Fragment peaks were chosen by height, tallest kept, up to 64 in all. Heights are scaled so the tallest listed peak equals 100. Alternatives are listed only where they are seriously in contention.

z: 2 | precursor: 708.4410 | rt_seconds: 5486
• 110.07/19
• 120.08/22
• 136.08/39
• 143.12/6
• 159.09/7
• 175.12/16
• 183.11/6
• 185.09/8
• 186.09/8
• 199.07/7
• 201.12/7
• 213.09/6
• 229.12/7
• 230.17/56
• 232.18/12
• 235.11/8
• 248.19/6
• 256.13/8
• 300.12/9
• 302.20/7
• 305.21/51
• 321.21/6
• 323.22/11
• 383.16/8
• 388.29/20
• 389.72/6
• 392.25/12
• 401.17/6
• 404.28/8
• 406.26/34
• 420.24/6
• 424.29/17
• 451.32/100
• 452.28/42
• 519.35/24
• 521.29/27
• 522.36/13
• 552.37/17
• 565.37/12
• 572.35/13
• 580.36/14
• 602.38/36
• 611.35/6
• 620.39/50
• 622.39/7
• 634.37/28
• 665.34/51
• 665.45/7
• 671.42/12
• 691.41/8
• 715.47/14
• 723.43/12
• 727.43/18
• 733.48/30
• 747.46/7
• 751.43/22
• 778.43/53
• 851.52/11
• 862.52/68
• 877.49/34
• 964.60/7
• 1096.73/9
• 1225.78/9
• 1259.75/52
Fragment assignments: y1 at 451.32, y2 at 552.37, y3 at 665.45, y5 at 851.52, y6 at 964.60, b1 at 452.28, b2 at 565.37, b3 at 622.39, b4 at 751.43, a1 at 424.29, a4 at 723.43, imm. F at 120.08, intact tag at 305.21
Likeliest peptide: [TMTpro]-FIGELTK[TMTpro]
How sure: 99%
Other possibilities: -
Modifications: a TMTpro tag on the N-terminus and a TMTpro tag on K7 | Matched intensity: 26% | Bonds covered: 6 of 6 | Protein's organism: Mus musculus | Observed mass: 1414.867 Da

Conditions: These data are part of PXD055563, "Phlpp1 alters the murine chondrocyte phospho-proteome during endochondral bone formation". The sample is from Mus musculus. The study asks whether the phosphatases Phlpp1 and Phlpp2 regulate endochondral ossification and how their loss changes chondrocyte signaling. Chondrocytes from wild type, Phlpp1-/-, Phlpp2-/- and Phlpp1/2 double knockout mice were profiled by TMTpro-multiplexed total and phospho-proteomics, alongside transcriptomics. Proteolysis was carried out with trypsin. Spectra from Orbitrap Fusion Lumos.